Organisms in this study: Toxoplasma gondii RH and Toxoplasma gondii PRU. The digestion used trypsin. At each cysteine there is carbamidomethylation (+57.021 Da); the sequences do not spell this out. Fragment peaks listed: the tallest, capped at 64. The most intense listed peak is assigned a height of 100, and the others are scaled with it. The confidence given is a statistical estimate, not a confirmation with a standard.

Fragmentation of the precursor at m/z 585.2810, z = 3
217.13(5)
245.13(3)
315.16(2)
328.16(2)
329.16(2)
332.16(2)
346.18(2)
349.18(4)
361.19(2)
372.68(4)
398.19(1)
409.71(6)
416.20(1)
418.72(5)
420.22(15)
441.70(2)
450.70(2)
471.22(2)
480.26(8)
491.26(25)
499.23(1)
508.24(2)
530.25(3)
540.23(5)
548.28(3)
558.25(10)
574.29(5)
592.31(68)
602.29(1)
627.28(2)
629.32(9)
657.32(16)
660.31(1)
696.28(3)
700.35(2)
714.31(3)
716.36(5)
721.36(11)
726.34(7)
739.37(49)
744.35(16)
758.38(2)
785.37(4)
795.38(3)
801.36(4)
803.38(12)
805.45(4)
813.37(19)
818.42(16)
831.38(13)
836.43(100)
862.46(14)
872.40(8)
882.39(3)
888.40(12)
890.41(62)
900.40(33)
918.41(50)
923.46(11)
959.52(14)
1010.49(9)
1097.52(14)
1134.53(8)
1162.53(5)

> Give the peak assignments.
y8 836.43, y6 592.31, a9 890.41, b9 918.41, y7 739.37, b9-18 900.40, y5 491.26, b8-18 813.37, b7 744.35, b6 657.32, y8-18 818.42, y4 420.22, y11 1097.52, b8 831.38, a8 803.38, y7-18 721.36, y9 923.46, b5 558.25, a6 629.32, y10 1010.49, b7-18 726.34, y8-18^2+ 409.71, y6-18 574.29, a7 716.36, y8^2+ 418.72, b11 1162.53, b5-18 540.23, y3 349.18, b7^2+ 372.68, y2-17 245.13, a5 530.25, b9-18^2+ 450.70, internal-PFT-18 328.16, b4 471.22, internal-PFT 346.18, y7-18^2+ 361.19, y3-17 332.16, b6^2+ 329.16, b10^2+ 508.24, b10-18^2+ 499.23

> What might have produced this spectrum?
{"GRPCSVSSSPFTAASSR": 0.99}